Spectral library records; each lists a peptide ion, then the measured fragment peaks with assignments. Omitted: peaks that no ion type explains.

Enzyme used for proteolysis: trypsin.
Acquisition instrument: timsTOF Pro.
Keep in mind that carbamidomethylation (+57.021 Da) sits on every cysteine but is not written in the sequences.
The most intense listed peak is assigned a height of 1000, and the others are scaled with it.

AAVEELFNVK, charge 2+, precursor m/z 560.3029
229.116  55 int. VE
262.119  97 int. FN
360.225  61 y3
375.198  105 int. LFN
430.729  50 y7-18(2+)
474.269  28 int. LFNV
507.289  120 y4
620.367  180 y5
749.413  520 y6
860.445  192 y7-18
878.453  1000 y7
977.522  204 y8
1048.569  29 y9
Match confidence: 0.99

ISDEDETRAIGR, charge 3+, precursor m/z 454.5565
232.140  43 y2
337.210  113 y6(2+)
345.222  33 y3
448.890  34 precursor-17(3+)
572.357  29 y5
581.276  209 y10(2+)
615.783  31 y11-18(2+)
785.423  162 y7-17
802.459  28 y7
900.454  158 y8-17
917.494  104 y8
1028.506  94 y9-18
1046.520  362 y9
1143.523  62 y10-18
1248.573  1000 y11
Match confidence: 0.99